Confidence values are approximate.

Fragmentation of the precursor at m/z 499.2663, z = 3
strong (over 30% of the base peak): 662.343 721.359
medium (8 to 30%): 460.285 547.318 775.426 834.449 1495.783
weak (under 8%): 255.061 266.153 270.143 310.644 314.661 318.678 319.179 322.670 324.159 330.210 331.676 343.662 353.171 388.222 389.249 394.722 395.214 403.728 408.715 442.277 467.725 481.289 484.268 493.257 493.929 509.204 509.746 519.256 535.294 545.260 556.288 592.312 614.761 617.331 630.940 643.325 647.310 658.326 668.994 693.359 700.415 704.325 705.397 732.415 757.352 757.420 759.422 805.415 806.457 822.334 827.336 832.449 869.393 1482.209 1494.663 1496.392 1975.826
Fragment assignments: y2 +K[hydroxyisobutyryl]R at 389.25, y3 +A at 460.29, y4 +S at 547.32, y5 +D at 662.34, y5^2+ at 331.68, y6 +L at 775.43, y6^2+ at 388.22, y7 +G at 832.45, b5 at 535.29, b7 +EG at 721.36, b8 +L at 834.45, y3-H2O at 442.28, y5-H2O^2+ at 322.67, y6-H2O at 757.42, b6-NH3 at 647.31, b6-NH3^2+ at 324.16, b7-NH3 at 704.33, b8-H2O^2+ at 408.72, b10-H2O^2+ at 509.75, prec-H2O^3+ at 493.26, prec at 1495.78
Likeliest peptide: LVHGQEGLDSAK[hydroxyisobutyryl]R
ID confidence: highly likely, 90%
Mods: hydroxyisobutyrylation on K12
Formula: C63H106N20O22
Precursor mass error: -1.3 ppm
Intensity explained: 74%
Cleavages seen: 7 of 12
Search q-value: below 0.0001
Neutral mass: 1494.777 Da

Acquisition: Material from Mus musculus was analysed. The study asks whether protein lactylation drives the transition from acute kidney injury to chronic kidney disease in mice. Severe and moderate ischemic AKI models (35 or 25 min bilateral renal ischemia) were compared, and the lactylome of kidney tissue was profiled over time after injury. Experimental condition: material: kidney. The protease here was trypsin. What were the spectra measured on? timsTOF Pro. Fragments with a clear isotope pattern were recalculated as singly charged ions.